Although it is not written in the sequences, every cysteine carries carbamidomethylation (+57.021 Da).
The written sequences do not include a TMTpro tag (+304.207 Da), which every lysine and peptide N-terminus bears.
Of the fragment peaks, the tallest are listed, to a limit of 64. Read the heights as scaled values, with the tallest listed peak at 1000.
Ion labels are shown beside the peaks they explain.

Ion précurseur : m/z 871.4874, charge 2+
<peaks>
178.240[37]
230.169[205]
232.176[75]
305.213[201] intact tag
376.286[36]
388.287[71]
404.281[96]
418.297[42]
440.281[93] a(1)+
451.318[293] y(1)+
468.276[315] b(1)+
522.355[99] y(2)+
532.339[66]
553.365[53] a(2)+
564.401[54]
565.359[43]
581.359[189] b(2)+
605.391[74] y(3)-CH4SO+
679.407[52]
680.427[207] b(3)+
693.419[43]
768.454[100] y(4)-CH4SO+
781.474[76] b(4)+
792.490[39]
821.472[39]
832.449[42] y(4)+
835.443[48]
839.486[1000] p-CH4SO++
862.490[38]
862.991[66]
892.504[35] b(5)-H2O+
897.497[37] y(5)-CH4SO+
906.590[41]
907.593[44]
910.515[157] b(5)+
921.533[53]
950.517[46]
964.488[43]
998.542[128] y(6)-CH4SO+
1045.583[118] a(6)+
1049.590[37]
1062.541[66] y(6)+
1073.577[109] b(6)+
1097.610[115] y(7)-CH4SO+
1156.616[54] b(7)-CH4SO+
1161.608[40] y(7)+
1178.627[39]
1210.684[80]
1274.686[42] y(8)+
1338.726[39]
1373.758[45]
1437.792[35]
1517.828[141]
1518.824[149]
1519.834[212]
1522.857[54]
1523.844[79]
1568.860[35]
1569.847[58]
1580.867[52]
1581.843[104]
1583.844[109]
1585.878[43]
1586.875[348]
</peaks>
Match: YIVTEYM(ox)AK (0.99)
Mods: oxidation on M7 | Matched intensity: 55% | Bonds covered: 8 of 8 | Precursor neutral mass: 1740.960 Da | Peptide ends: one end was not made by the enzyme | Order not shown by the fragments: none

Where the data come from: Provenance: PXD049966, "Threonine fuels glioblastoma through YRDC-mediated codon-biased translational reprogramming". Sample origin: Homo sapiens. Conditions of this sample: strain: GSC456; material: glioblastoma stem cells; health: glioblastoma; fraction: 04. enzyme=trypsin. Fragmentation: HCD; instrument: Orbitrap Fusion Lumos.